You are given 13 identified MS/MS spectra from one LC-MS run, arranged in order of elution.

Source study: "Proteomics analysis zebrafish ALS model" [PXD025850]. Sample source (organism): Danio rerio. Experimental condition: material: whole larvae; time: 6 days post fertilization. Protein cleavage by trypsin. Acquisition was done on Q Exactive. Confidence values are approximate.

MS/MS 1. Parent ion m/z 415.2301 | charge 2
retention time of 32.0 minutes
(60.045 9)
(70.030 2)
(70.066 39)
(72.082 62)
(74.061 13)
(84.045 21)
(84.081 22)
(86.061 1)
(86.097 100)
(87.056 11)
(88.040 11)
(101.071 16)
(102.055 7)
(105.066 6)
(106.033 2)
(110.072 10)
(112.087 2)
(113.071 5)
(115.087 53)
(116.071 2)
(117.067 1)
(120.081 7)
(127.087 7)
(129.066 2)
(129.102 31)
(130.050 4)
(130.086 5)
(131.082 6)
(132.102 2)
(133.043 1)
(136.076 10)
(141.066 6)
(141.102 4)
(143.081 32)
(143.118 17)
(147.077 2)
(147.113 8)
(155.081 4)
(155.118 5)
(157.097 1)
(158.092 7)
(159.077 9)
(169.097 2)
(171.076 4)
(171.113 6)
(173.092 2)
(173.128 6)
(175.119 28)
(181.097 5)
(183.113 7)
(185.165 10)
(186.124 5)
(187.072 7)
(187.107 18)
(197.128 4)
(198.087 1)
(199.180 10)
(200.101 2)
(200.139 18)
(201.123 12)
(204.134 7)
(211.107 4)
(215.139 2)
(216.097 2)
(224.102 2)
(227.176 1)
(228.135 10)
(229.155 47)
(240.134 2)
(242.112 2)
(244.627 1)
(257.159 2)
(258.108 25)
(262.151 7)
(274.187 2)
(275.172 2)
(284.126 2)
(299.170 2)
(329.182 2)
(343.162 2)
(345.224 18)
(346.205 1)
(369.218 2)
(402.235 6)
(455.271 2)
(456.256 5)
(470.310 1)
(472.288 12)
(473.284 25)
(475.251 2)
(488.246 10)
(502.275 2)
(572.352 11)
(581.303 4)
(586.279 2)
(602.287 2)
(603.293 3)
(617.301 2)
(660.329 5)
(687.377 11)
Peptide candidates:
1. AADVQAVR: secure
Monoisotopic mass: 828.4454 Da
Protein match: Pyruvate kinase PKM isoform X1 (pkma, A0AC58HSQ6)
Precursor neutral mass: 828.446 Da
Assigned peaks: immonium V = 72.082, immonium Q-NH3 = 84.045, immonium D = 88.040, immonium Q = 101.071, immonium R-NH3 = 112.087, a2 = 115.087, b2 = 143.081, y1-NH3 = 158.092, y1 = 175.119, y2-NH3 = 257.159, b3 = 258.108, y2 = 274.187, internal VQA = 299.170, internal DVQ = 343.162, y3 = 345.224, y4-H2O = 455.271, y4-NH3 = 456.256, y4 = 473.284, y5 = 572.352, y6 = 687.377

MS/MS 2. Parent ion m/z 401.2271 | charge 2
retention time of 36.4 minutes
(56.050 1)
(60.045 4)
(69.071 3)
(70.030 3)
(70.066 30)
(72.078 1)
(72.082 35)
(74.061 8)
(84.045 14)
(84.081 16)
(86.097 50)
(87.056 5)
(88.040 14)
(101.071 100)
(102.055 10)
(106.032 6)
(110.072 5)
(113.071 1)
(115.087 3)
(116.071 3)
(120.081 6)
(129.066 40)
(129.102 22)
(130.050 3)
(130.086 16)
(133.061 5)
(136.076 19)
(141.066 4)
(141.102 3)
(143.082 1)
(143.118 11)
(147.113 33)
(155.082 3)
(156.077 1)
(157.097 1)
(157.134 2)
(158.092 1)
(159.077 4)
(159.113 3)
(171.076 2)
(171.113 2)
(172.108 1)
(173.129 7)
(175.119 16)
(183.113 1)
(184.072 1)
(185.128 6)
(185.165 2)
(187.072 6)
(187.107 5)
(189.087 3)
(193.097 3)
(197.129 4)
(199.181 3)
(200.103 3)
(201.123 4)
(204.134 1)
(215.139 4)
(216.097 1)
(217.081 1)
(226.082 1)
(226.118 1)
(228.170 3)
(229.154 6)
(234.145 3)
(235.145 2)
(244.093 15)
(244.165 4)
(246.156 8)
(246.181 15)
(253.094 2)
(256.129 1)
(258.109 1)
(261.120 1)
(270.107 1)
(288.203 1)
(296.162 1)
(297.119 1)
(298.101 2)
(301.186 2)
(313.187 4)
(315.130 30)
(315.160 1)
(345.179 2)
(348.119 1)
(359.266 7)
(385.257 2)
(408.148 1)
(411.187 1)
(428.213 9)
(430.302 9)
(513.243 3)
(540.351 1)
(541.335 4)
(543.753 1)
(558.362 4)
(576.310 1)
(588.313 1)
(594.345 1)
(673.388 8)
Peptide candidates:
1. GADQALVK: secure
Monoisotopic mass: 800.4392 Da
Protein match: Titin isoform X1 (ttn.1, A0AC58GHJ4)
Precursor neutral mass: 800.440 Da
Assigned peaks: immonium V = 72.082, immonium Q-NH3 = 84.045, immonium K-NH3 = 84.081, immonium L/I = 86.097, immonium D = 88.040, a2 = 101.071, b2 = 129.066, y1-H2O = 129.102, y1-NH3 = 130.086, y1 = 147.113, internal AL-CO = 157.134, internal AD-CO = 159.077, internal QA-CO = 172.108, internal AL = 185.128, internal AD = 187.072, internal QA = 200.103, a3 = 216.097, b3-H2O = 226.082, y2-H2O = 228.170, y2-NH3 = 229.154, b3 = 244.093, y2 = 246.181, internal QAL = 313.187, internal ADQ = 315.130, y3 = 359.266, internal DQAL = 428.213, y4 = 430.302, y5-NH3 = 541.335, y5 = 558.362, y6 = 673.388

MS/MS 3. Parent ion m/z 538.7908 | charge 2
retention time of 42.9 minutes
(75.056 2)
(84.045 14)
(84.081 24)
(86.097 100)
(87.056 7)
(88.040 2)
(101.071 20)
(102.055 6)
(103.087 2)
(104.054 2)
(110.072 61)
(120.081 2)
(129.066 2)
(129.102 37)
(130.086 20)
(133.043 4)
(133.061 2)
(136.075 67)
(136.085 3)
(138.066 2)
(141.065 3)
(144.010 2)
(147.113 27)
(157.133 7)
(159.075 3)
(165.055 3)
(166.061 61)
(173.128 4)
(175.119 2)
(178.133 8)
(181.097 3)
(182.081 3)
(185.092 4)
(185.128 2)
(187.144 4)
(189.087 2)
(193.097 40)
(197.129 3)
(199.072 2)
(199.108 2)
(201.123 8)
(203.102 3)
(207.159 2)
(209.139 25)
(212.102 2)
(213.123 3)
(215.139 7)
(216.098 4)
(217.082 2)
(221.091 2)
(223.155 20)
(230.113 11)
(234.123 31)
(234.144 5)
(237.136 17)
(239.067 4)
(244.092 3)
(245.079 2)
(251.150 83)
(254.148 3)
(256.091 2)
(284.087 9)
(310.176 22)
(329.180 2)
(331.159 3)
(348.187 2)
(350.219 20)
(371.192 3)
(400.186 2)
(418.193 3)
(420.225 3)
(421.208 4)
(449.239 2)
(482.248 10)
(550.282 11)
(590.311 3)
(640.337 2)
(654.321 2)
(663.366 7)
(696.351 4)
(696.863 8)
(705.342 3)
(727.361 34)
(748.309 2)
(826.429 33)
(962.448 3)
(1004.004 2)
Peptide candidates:
1. IHVSTTQYK: secure
Monoisotopic mass: 1075.5662 Da
Protein match: Titin isoform X1 (ttn.2, A0AC58GHF7)
Precursor neutral mass: 1075.567 Da
Assigned peaks: immonium Q-NH3 = 84.045, immonium K-NH3 = 84.081, immonium L/I = 86.097, immonium Q = 101.071, immonium H = 110.072, y1-H2O = 129.102, y1-NH3 = 130.086, immonium Y = 136.075, y1 = 147.113, internal TT-H2O = 185.092, internal ST = 189.087, internal TT = 203.102, internal HV-CO = 209.139, internal TQ-H2O = 212.102, a2 = 223.155, internal TQ = 230.113, internal HV = 237.136, b2 = 251.150, y2 = 310.176, internal TTQ = 331.159, b3 = 350.219, internal STTQ = 418.193, y3-H2O = 420.225, y3-NH3 = 421.208, y8(2+) = 482.248, y6 = 727.361, y7 = 826.429

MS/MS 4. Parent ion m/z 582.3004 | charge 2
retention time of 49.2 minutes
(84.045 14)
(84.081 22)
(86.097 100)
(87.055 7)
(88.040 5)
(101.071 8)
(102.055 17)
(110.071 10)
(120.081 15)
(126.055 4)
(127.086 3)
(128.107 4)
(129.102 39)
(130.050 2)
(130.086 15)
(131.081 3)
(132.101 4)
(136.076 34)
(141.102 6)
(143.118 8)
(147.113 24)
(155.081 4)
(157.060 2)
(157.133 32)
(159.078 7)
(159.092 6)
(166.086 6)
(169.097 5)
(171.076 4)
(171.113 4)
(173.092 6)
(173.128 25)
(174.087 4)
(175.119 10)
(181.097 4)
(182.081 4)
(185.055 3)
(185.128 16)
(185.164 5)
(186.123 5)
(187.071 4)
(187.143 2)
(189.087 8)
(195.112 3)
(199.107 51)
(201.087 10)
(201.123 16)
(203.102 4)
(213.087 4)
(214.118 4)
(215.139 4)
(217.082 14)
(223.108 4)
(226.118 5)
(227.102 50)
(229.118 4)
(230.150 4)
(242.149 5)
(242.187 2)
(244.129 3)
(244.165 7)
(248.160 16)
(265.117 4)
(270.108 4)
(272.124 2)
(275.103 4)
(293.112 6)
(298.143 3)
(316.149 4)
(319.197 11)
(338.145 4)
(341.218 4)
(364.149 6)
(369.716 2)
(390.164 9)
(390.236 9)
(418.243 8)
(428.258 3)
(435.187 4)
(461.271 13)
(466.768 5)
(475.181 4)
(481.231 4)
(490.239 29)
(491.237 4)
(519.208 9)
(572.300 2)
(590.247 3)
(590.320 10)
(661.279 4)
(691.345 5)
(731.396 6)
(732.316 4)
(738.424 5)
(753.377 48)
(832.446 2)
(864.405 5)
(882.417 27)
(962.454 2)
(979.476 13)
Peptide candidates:
1. LAPEYEAAATK: secure
Monoisotopic mass: 1162.5870 Da
Protein match: Protein disulfide-isomerase (pdia7, Q6NXB9)
Precursor neutral mass: 1162.586 Da
Assigned peaks: immonium E-H2O = 84.045, immonium K-NH3 = 84.081, immonium L/I = 86.097, immonium E = 102.055, y1-H2O = 129.102, y1-NH3 = 130.086, immonium Y = 136.076, internal AP-CO = 141.102, y1 = 147.113, internal AT-H2O = 155.081, a2 = 157.133, internal AP = 169.097, internal AT = 173.092, b2 = 185.128, internal PE-CO = 199.107, internal EA = 201.087, internal AAA = 214.118, internal AAT-H2O = 226.118, internal PE = 227.102, y2-H2O = 230.150, internal AAT = 244.129, y2 = 248.160, internal EY-CO = 265.117, internal EAA = 272.124, internal EY-H2O = 275.103, internal EY = 293.112, y3 = 319.197, internal YEA = 364.149, internal PEY = 390.164, y4 = 390.236, internal YEAA = 435.187, y5 = 461.271, y9-H2O(2+) = 481.231, y9(2+) = 490.239, internal PEYE = 519.208, y6-H2O = 572.300, internal PEYEA = 590.247, internal PEYEAA = 661.279, y7 = 753.377, y8-H2O = 864.405, y8 = 882.417, y9-NH3 = 962.454, y9 = 979.476

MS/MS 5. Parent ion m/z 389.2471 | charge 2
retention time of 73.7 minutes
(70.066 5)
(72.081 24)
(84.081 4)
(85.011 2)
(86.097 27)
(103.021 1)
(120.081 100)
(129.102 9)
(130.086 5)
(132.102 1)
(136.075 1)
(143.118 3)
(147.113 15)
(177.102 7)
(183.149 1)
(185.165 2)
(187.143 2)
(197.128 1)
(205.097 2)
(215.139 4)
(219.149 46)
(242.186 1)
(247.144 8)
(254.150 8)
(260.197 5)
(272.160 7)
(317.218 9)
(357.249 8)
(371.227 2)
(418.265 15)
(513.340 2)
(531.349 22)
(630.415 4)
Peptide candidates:
1. FVITGLK: secure
Monoisotopic mass: 776.4796 Da
Precursor neutral mass: 776.480 Da
Assigned peaks: immonium V = 72.081, immonium K-NH3 = 84.081, immonium L/I = 86.097, immonium F = 120.081, y1-H2O = 129.102, y1-NH3 = 130.086, y1 = 147.113, internal IT-CO = 187.143, internal IT-H2O = 197.128, internal IT = 215.139, a2 = 219.149, y2-H2O = 242.186, b2 = 247.144, internal ITG-H2O = 254.150, y2 = 260.197, internal ITG = 272.160, y3 = 317.218, internal VITG = 371.227, y4 = 418.265, y5-H2O = 513.340, y5 = 531.349, y6 = 630.415

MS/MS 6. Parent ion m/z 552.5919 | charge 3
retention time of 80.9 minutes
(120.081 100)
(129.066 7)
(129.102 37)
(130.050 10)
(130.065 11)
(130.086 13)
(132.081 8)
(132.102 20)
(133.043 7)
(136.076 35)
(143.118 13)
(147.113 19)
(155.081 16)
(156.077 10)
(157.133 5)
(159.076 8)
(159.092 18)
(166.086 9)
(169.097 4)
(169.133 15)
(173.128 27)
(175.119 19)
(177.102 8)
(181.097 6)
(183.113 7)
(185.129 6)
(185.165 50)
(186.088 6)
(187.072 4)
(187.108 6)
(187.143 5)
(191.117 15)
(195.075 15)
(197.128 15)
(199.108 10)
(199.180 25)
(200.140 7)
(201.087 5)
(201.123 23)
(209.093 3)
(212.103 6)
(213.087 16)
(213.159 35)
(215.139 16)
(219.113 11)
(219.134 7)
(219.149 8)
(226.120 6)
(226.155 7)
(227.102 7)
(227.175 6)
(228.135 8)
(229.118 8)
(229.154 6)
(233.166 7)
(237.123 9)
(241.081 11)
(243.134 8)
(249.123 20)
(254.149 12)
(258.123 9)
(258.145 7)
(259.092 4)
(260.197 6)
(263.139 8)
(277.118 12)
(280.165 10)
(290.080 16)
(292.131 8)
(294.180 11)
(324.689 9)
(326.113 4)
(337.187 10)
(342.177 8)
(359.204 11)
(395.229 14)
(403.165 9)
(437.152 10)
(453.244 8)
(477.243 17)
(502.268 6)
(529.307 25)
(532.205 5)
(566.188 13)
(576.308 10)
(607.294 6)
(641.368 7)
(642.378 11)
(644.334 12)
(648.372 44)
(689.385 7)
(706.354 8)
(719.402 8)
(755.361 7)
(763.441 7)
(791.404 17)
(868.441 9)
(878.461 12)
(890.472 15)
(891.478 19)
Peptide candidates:
1. FEC[+57.0215]EIEEAPGVTFK: secure
Monoisotopic mass: 1654.7549 Da
Protein match: Titin isoform X1 (ttn.2, A0AC58GHF7)
Precursor neutral mass: 1654.754 Da
Assigned peaks: immonium F = 120.081, y1-H2O = 129.102, y1-NH3 = 130.086, immonium C(cam) = 133.043, y1 = 147.113, internal APG = 226.120, a2 = 249.123, internal PGV = 254.149, internal GVT = 258.145, b2 = 277.118, y2 = 294.180, y6(2+) = 324.689, y3 = 395.229, internal C[+57.0215]EI = 403.165, b3 = 437.152, internal PGVTF = 502.268, internal EC[+57.0215]EI = 532.205, b4 = 566.188, y6 = 648.372, y7 = 719.402

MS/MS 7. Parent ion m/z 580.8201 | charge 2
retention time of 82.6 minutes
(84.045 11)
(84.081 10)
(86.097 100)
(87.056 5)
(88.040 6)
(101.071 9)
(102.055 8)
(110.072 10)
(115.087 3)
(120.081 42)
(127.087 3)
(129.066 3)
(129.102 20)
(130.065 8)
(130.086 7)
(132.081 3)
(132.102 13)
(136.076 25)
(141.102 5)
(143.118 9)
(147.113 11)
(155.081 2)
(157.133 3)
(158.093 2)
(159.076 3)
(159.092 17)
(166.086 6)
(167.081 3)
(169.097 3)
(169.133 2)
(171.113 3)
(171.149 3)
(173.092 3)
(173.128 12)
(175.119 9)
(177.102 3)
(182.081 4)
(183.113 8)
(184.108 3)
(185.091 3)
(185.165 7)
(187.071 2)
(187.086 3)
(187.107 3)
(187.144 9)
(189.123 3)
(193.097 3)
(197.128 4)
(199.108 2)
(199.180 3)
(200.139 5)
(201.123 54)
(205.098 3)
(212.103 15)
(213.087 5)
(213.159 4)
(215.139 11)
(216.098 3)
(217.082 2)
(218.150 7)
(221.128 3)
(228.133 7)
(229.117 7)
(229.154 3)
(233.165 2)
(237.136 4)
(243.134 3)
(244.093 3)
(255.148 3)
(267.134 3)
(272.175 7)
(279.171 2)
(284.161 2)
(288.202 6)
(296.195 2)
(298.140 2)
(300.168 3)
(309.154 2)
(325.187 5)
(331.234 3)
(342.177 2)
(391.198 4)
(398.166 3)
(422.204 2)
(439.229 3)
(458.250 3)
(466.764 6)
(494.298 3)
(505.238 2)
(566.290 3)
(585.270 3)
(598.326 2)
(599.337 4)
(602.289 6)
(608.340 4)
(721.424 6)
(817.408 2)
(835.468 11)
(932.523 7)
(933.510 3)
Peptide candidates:
1. DLPNLNYIAK: secure
Monoisotopic mass: 1159.6237 Da
Protein match: Titin isoform X1 (ttn.1, A0AC58GHJ4)
Precursor neutral mass: 1159.626 Da
Assigned peaks: immonium K-NH3 = 84.081, immonium L/I = 86.097, immonium N = 87.056, a1 = 88.040, y1-H2O = 129.102, y1-NH3 = 130.086, immonium Y = 136.076, y1 = 147.113, y2-H2O = 200.139, a2 = 201.123, y2 = 218.150, b2 = 229.117, internal LPN = 325.187, y3 = 331.234, internal NLN = 342.177, internal LNY = 391.198, b4-H2O = 422.204, internal PNLN = 439.229, y8-NH3(2+) = 458.250, y8(2+) = 466.764, y4 = 494.298, internal NLNY = 505.238, internal PNLNY = 602.289, y5 = 608.340, y6 = 721.424, y7 = 835.468, y8 = 932.523

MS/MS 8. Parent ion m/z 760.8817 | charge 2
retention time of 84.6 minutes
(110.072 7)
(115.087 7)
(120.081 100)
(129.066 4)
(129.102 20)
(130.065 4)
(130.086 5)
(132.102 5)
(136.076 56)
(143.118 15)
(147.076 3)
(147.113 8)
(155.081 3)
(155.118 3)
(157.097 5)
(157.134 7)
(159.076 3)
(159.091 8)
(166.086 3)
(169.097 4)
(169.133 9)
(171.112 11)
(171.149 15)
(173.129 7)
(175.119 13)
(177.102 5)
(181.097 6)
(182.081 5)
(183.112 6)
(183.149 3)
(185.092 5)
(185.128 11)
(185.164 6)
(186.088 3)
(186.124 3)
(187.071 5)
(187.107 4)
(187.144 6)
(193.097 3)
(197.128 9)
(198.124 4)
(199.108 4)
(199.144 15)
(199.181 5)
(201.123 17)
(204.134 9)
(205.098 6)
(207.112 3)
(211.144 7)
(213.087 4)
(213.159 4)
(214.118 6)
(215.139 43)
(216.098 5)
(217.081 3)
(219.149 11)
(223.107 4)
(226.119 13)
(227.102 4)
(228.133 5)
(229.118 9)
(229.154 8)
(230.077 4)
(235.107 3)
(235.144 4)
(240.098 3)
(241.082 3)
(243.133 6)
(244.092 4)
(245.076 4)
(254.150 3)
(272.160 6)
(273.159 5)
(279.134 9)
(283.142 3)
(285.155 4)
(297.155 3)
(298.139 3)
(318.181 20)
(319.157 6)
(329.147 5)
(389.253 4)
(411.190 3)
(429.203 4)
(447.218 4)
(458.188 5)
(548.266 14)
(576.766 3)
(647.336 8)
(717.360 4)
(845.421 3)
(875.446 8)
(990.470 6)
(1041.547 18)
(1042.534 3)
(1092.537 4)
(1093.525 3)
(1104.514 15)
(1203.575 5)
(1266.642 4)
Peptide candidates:
1. LGFVNDLDVTQDGK: secure
Monoisotopic mass: 1519.7518 Da
Protein match: Adipocyte plasma membrane-associated protein (apmap, Q803F5)
Precursor neutral mass: 1519.749 Da
Assigned peaks: immonium F = 120.081, y1-H2O = 129.102, y1-NH3 = 130.086, a2 = 143.118, y1 = 147.113, b2 = 171.112, y2-H2O = 186.124, y2-NH3 = 187.107, y2 = 204.134, b3 = 318.181, y3 = 319.157, internal VND = 329.147, y4-H2O = 429.203, y4 = 447.218, internal NDLD = 458.188, y5 = 548.266, y6 = 647.336, y8 = 875.446, y9 = 990.470, y10 = 1104.514, y11 = 1203.575

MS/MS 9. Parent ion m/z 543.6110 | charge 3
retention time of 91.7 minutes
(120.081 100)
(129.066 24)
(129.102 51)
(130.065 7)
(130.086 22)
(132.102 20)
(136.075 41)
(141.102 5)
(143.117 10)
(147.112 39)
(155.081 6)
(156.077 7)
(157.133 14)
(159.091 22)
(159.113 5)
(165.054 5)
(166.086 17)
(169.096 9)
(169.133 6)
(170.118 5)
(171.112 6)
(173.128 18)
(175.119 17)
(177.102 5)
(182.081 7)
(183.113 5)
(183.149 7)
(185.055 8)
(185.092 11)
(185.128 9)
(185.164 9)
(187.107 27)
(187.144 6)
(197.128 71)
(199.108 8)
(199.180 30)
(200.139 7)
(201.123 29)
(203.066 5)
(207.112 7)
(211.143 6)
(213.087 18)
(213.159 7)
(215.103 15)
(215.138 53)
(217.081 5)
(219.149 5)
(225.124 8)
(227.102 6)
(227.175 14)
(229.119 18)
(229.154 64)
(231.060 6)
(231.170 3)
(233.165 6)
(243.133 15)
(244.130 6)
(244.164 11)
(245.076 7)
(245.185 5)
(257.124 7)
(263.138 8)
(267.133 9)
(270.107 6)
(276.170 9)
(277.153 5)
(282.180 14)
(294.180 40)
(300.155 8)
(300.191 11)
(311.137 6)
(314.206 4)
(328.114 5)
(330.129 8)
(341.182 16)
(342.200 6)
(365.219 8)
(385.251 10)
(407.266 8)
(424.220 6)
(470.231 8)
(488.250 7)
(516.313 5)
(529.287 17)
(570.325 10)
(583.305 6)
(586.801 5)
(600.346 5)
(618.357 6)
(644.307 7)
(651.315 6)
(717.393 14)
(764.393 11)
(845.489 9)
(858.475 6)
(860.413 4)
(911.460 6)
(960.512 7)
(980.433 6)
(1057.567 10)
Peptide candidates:
1. EIVDDPDKFYIFK: secure
Monoisotopic mass: 1627.8134 Da
Protein match: Sarcalumenin (srl, A0AUR2)
Precursor neutral mass: 1627.811 Da
Assigned peaks: immonium F = 120.081, y1-H2O = 129.102, y1-NH3 = 130.086, immonium Y = 136.075, y1 = 147.112, a2 = 215.138, b2-H2O = 225.124, b2 = 243.133, y2-H2O = 276.170, y2-NH3 = 277.153, y2 = 294.180, a3 = 314.206, internal DDP = 328.114, internal VDD = 330.129, internal PDK = 341.182, b3 = 342.200, y3 = 407.266, internal FYI = 424.220, internal PDKF = 488.250, y8(2+) = 529.287, y4 = 570.325, y9(2+) = 586.801, y10(2+) = 644.307, internal PDKFY = 651.315, y5 = 717.393, internal PDKFYI = 764.393, y6 = 845.489, y7 = 960.512, y8 = 1057.567

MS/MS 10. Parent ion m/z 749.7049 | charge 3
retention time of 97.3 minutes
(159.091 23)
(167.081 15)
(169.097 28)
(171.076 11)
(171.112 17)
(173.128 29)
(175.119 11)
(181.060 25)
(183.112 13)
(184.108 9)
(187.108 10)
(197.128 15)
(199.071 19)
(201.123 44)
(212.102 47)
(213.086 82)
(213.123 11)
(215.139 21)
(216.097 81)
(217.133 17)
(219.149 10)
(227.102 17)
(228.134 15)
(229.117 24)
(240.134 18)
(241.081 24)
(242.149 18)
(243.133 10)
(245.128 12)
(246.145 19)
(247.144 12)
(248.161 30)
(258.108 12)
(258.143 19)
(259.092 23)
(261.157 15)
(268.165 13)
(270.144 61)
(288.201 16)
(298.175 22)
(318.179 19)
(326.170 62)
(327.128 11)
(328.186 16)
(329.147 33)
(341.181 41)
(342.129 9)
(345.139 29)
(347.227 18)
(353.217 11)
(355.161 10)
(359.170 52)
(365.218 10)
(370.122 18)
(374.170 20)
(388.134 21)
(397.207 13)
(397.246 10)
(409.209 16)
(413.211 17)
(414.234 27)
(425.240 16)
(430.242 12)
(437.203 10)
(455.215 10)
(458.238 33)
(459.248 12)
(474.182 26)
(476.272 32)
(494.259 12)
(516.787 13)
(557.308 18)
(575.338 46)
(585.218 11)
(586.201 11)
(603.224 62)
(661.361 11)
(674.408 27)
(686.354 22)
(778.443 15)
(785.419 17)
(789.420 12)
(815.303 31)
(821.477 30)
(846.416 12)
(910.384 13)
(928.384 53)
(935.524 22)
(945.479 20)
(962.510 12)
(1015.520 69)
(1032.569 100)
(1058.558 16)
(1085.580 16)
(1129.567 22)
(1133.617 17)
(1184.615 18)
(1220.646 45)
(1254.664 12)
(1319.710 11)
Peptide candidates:
1. SQEEEPDIVSTPNFVVEVTK: secure
Monoisotopic mass: 2246.0954 Da
Protein match: Complement component 1 Q subcomponent-binding protein, mitochondrial (c1qbp, F1R3F7)
Precursor neutral mass: 2246.093 Da
Assigned peaks: b2-NH3 = 199.071, b2 = 216.097, y2 = 248.161, internal PDI = 326.170, b3-H2O = 327.128, internal DIV = 328.186, internal EPD = 342.129, b3 = 345.139, y3 = 347.227, internal PNF = 359.170, internal EEE-H2O = 370.122, internal EEE = 388.134, internal PDIV = 425.240, internal EPDI = 455.215, internal PNFV = 458.238, y4-NH3 = 459.248, b4 = 474.182, y4 = 476.272, y9(2+) = 516.787, internal PNFVV = 557.308, y5 = 575.338, b5-H2O = 585.218, b5-NH3 = 586.201, b5 = 603.224, y6 = 674.408, internal PNFVVE = 686.354, b7 = 815.303, y7 = 821.477, b8-H2O = 910.384, b8 = 928.384, y8 = 935.524, y9 = 1032.569, y10 = 1133.617, y11 = 1220.646, y12 = 1319.710

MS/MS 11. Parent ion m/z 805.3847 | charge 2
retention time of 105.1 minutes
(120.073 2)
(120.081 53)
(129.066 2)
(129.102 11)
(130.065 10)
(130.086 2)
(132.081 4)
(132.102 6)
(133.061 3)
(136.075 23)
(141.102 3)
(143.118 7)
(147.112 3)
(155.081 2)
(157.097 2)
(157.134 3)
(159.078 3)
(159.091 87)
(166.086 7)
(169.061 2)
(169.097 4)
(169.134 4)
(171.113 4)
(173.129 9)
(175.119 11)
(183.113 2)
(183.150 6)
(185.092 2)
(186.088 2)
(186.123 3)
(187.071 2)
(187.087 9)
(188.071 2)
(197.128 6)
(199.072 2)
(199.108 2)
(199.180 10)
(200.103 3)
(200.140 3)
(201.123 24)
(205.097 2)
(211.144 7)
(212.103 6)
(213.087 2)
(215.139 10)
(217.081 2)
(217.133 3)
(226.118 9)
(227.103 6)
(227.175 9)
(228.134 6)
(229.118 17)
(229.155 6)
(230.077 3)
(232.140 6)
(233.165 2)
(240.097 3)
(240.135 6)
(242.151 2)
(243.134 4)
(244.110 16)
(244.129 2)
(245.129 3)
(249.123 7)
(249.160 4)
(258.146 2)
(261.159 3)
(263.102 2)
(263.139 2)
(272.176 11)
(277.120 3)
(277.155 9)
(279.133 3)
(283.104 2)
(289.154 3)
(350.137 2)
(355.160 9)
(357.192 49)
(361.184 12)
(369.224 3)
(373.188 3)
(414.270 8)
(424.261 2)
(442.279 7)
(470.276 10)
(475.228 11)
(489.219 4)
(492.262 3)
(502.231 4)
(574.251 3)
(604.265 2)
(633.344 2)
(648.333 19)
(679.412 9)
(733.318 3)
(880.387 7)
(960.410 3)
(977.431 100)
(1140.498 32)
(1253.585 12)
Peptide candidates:
1. LGWLYPFEQDEGR: secure
Monoisotopic mass: 1608.7573 Da
Protein match: Transmembrane 4 L six family member 18 (tm4sf18, E7FBS4)
Precursor neutral mass: 1608.755 Da
Assigned peaks: immonium F = 120.081, immonium Y = 136.075, a2 = 143.118, immonium W = 159.091, internal EG-H2O = 169.061, b2 = 171.113, y1 = 175.119, internal EG = 187.071, internal PF-CO = 217.133, y2 = 232.140, internal GW = 244.110, internal PF = 245.129, internal FE-CO = 249.123, internal LY-CO = 249.160, internal FE = 277.120, internal LY = 277.155, b3 = 357.192, y3 = 361.184, a4 = 442.279, b4 = 470.276, y8(2+) = 489.219, internal PFEQ = 502.231, y5 = 604.265, b5 = 633.344, y6 = 733.318, y7 = 880.387, y8-NH3 = 960.410, y8 = 977.431, y9 = 1140.498, y10 = 1253.585

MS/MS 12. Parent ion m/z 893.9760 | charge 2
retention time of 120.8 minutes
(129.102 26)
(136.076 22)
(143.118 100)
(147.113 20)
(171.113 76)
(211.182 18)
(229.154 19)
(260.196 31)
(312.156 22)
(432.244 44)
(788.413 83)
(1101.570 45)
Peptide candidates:
1. GIESLSVEALGALDGDLK: probable
Monoisotopic mass: 1785.9360 Da
Protein match: creatine kinase (ckbb, Q8AY63)
Precursor neutral mass: 1785.937 Da
Assigned peaks: y1-H2O = 129.102, a2 = 143.118, y1 = 147.113, b2 = 171.113, y2 = 260.196, y4 = 432.244, y8 = 788.413, y11 = 1101.570

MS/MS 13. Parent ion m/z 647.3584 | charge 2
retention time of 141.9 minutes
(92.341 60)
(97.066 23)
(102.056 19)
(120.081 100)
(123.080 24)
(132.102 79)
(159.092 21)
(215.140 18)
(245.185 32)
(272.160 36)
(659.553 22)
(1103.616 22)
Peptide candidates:
1. TGLFPASFVELL: probable
Monoisotopic mass: 1292.7016 Da
Protein match: Src substrate protein p85-like isoform X1 (hcls1, A0ACD6B7A6)
Precursor neutral mass: 1292.702 Da
Assigned peaks: immonium E = 102.056, immonium F = 120.081, y1 = 132.102, y2 = 245.185, b3 = 272.160